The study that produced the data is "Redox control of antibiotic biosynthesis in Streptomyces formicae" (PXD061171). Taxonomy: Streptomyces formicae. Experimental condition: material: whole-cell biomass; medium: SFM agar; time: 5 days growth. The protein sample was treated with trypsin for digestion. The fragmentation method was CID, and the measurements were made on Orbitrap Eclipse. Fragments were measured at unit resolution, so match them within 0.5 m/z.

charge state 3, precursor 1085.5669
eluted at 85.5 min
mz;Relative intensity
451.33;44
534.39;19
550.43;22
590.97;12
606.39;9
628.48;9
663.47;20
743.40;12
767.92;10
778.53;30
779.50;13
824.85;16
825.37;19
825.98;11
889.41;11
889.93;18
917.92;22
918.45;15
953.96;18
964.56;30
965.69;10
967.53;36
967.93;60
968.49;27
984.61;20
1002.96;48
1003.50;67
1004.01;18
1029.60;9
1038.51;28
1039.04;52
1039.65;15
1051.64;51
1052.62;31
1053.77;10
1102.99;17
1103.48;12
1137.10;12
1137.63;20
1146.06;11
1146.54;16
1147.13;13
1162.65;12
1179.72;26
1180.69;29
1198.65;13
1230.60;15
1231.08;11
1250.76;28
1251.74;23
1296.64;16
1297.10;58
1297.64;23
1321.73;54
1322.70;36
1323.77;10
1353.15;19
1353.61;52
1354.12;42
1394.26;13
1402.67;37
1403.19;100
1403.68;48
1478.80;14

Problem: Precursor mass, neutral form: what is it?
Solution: First m/z − 1.00728, then × 3: 3253.679 Da.

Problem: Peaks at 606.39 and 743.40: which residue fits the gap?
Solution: Difference 137.01, in line with histidine (H) (residue mass 137.06).

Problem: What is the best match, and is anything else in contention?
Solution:
1) [TMTpro]-TAEHGLATIGYDDEGVAAQSWDLVK[TMTpro] (confidence 99%)

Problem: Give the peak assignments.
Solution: y1 (451.33) | y2 (550.43) | y3 (663.47) | y4 (778.53) | y5 (964.56) | y6 (1051.64) | y7 (1179.72) | y8 (1250.76) | y9 (1321.73) | b3 (606.39) | b4 (743.40) | b7 (984.61) | b9 (1198.65) | b10²⁺ (628.48) | b13²⁺ (824.85) | b14²⁺ (889.93) | b15²⁺ (917.92) | b16²⁺ (967.93) | b17²⁺ (1002.96) | b18²⁺ (1038.51) | b20²⁺ (1146.54) | b22²⁺ (1297.10) | b23²⁺ (1353.61) | b24²⁺ (1402.67) | b9-H2O (1180.69) | b20-H2O²⁺ (1137.10) | y7-NH3 or y19-H2O²⁺ (1162.65) | y4+i (779.50) | y5+i (965.69) | y6+i (1052.62) | y8+i (1251.74) | y9+i (1322.70)

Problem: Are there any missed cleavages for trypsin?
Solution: Missed cleavages: none.

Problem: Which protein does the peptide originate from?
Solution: TldD family protein, Actinobacterial subgroup (KY5_1721, A0A291Q4W2), residues 316 to 340.

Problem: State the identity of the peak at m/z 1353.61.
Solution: m/z 1353.61 = b23²⁺; the first 23 residues (TAEHGLATIGYDDEGVAAQSWDL), charge 2+.

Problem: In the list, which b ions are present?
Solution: b3, b4, b7, b9, b10, b13, b14, b15, b16, b17, b18, b20, b22, b23 and b24.